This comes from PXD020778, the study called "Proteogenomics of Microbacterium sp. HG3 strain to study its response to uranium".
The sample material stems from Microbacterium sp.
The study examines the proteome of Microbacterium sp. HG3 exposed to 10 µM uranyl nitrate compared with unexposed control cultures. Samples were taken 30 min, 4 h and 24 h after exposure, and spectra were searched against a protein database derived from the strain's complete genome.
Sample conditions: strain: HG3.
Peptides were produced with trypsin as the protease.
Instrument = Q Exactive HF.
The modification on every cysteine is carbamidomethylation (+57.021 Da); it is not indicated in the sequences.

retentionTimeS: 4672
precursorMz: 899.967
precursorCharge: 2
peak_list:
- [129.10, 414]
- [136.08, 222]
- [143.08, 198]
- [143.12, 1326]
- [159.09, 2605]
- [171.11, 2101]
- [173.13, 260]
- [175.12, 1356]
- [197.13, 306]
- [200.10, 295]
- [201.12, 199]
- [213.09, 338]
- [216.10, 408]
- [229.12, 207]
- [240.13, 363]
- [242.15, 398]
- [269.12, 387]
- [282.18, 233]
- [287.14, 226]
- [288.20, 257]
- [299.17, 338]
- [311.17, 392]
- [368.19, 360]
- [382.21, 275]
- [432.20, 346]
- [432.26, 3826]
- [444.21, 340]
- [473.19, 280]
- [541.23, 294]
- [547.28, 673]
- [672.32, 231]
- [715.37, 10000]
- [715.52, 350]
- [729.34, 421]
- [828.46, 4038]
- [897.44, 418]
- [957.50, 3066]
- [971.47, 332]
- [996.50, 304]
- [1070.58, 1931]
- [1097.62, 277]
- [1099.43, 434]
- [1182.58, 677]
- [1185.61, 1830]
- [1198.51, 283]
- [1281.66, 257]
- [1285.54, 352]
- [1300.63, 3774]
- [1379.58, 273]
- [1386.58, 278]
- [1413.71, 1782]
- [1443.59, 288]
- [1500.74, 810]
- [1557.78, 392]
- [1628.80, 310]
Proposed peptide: VAAGSLDDLELPADGSLR, confident, 99%
Elemental formula: C76H127N21O29
Monoisotopic mass: 1797.9109 Da
Explained intensity: 79%
Bonds covered: 14 of 17
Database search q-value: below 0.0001
Measured neutral mass: 1797.919 Da
Order taken from the database: V1-A2, P12-A13, G15-S16
Peak identities:
m/z 175.12: y1
m/z 288.20: y2
m/z 432.26: y4
m/z 547.28: y5
m/z 715.37: y7
m/z 828.46: y8
m/z 957.50: y9
m/z 1070.58: y10
m/z 1185.61: y11
m/z 1300.63: y12
m/z 1413.71: y13
m/z 1500.74: y14
m/z 1557.78: y15
m/z 1628.80: y16
m/z 171.11: b2
m/z 242.15: b3
m/z 299.17: b4
m/z 729.34: b8
m/z 971.47: b10
m/z 368.19: b5-H2O
m/z 143.12: a2
m/z 143.08: internal-AA
m/z 173.13: internal-SL-CO
m/z 200.10: internal-AAG
m/z 201.12: internal-SL
m/z 216.10: internal-AGS
m/z 229.12: internal-LD
m/z 287.14: internal-AAGS
m/z 473.19: internal-DDLE